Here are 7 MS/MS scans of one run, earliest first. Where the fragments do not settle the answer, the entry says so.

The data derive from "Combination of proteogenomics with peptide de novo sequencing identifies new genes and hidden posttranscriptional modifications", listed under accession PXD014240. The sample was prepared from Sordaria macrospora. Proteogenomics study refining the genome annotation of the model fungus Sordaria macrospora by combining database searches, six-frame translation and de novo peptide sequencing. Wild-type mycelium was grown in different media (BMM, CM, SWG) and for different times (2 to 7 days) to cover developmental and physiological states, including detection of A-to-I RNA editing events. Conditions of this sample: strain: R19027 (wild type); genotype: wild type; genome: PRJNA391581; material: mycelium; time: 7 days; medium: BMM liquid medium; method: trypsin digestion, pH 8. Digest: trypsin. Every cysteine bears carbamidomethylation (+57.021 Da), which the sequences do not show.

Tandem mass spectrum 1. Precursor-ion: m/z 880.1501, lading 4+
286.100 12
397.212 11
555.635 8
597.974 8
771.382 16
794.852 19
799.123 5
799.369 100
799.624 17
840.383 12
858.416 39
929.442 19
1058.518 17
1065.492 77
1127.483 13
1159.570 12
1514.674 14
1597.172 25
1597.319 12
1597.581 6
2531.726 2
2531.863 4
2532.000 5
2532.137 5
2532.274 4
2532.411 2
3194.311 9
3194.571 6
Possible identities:
1. RDFANPFYDDIENWHRSM(ox)VSSYPGQQWR: 0.30
Fragment annotation:
y13²⁺: 799.369
y6: 771.382
y24²⁺: 1514.674

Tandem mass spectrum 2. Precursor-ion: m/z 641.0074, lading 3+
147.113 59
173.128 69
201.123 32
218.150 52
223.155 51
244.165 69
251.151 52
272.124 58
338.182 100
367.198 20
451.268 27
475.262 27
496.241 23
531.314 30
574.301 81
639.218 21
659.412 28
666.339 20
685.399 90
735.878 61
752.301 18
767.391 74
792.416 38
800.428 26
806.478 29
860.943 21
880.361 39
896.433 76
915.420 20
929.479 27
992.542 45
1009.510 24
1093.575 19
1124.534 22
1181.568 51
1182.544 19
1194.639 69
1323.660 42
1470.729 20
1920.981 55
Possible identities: no reliable match
A peptide near this m/z would explain some peaks: HPECDIQIEDPIVSNR [z=3] - y4 475.262, b5 639.218, y6 685.399, b6 752.301, y7 800.428, b7 880.361

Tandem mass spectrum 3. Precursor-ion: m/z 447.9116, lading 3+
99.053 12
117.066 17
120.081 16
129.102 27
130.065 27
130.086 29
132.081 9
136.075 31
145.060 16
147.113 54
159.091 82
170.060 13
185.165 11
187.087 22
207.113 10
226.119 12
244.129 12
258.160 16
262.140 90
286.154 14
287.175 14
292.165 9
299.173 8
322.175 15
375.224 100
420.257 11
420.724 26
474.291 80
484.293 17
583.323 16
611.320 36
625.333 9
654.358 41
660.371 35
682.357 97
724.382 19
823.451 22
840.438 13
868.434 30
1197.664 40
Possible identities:
1. LTDGAKGVDSIHK at M+1: 0.35
Fragment annotation:
y1: 147.113
y1-NH3: 130.086
y1-H2O: 129.102
y4: 484.293
b7²⁺: 322.175
b7-H2O: 625.333

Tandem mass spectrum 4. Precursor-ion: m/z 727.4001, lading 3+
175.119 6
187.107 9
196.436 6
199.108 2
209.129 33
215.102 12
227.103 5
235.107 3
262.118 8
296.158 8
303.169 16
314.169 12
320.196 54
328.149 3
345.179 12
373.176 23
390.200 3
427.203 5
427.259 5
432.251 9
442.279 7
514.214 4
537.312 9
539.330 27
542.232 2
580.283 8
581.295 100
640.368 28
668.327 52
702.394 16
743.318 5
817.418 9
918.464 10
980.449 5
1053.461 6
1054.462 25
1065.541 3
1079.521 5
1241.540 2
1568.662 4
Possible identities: no confident match

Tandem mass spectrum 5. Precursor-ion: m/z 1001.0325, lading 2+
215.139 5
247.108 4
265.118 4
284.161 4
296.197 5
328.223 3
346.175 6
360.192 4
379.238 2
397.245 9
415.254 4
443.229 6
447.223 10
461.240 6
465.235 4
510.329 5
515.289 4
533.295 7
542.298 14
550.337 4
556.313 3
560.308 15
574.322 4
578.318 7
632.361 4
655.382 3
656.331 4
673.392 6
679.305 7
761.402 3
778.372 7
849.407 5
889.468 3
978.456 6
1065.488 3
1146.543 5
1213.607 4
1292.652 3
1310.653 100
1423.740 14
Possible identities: unidentified

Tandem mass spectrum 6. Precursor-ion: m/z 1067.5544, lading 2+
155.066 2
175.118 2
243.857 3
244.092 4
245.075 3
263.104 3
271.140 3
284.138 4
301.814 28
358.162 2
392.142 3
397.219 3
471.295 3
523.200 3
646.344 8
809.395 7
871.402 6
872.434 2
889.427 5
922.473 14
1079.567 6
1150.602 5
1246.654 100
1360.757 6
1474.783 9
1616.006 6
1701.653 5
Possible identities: unassigned

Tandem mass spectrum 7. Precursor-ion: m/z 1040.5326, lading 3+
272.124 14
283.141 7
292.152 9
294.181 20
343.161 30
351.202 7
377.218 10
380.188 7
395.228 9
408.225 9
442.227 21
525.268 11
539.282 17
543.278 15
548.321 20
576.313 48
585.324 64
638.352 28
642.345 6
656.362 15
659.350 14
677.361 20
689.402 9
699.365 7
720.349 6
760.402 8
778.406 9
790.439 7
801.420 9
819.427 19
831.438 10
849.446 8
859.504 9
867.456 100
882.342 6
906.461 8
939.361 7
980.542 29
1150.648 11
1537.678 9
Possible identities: unidentified